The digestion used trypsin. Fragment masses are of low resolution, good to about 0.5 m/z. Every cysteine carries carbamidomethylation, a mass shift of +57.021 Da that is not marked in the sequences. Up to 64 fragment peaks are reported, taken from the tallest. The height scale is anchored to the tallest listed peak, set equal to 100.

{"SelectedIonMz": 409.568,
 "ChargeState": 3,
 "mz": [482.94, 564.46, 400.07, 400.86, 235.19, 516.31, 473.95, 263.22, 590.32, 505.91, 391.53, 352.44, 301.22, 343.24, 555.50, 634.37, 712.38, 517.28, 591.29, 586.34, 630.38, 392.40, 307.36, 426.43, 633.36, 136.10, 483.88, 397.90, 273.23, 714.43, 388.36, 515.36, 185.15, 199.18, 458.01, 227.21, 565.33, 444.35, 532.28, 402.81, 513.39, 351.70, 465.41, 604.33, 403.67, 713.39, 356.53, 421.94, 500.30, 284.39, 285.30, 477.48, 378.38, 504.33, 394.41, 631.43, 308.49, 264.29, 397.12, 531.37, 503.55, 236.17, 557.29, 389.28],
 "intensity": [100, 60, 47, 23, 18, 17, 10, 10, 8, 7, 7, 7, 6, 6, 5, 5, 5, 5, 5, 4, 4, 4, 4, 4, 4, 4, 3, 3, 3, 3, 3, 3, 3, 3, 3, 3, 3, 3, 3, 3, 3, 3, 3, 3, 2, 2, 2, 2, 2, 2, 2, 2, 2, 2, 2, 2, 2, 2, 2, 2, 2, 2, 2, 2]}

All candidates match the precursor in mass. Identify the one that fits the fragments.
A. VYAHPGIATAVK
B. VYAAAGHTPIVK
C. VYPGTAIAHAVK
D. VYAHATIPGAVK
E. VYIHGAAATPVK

Answer E: VYIHGAAATPVK.

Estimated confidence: 0.99
Peak assignments:
mz,ion
482.94,y10^2+
564.46,y11^2+
235.19,a2
473.95,y10-H2O^2+
263.22,b2
343.24,y3
712.38,b7
586.34,y6
136.10,imm. Y
714.43,y8
515.36,y5
444.35,y4
513.39,b4
713.39,b7 isotope